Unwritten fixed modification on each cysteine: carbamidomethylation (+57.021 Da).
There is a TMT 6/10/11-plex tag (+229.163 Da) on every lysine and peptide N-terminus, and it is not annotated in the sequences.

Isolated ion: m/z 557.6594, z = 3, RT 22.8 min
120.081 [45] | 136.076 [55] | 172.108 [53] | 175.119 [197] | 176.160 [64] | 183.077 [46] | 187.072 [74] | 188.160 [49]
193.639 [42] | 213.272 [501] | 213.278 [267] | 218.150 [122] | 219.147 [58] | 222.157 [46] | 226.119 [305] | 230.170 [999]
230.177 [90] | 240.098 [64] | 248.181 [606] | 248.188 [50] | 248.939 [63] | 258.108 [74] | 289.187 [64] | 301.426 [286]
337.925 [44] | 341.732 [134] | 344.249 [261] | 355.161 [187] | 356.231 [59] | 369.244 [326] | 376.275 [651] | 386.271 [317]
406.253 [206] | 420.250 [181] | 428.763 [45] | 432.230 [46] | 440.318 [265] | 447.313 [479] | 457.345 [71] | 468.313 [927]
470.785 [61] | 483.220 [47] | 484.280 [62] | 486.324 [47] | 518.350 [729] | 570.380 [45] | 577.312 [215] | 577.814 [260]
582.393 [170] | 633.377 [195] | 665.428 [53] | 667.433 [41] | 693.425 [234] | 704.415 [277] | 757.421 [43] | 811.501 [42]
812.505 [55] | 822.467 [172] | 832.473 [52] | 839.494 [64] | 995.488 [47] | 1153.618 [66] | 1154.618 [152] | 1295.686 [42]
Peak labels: 376.28 -> y1, 447.31 -> y2, 518.35 -> y3, 633.38 -> y4, 704.42 -> y5, 832.47 -> y6, 386.27 -> b1, 193.64 -> b1^2, 582.39 -> b3, 839.49 -> b5, 420.25 -> b5^2, 484.28 -> b6^2, 1153.62 -> b8, 577.31 -> b8^2, 1295.69 -> b10, 468.31 -> b2-NH3, 693.43 -> b4-NH3, 822.47 -> b5-NH3, 457.35 -> a2, 811.50 -> a5, 187.07 -> int(AD), 226.12 -> int(PQ), 240.10 -> int(QE-H2O), 258.11 -> int(QE), 355.16 -> int(PQE), 483.22 -> int(PQEQ), 230.17 -> whole tag, 577.81 -> b8^2 iso1
Peptide: RVPQEQADAAK, 99%
Mods: only the fixed ones
Share of listed intensity explained: 60%
Bonds covered: 8 of 10
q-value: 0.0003
Protein match: Adhesion G protein-coupled receptor B3 (Adgrb3, Q80ZF8)

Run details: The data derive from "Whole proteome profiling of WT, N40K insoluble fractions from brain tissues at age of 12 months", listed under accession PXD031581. The specimen is from Mus musculus. Sample details: run type: fraction series; material: hippocampus; time: 12 months of age; extract: RIPA-insoluble fraction (8 M urea, 2% SDS); tmt mix: wild type and N40K transgenic; fraction: 34. Protein cleavage by trypsin. Fragmentation: HCD; instrument: Q Exactive HF.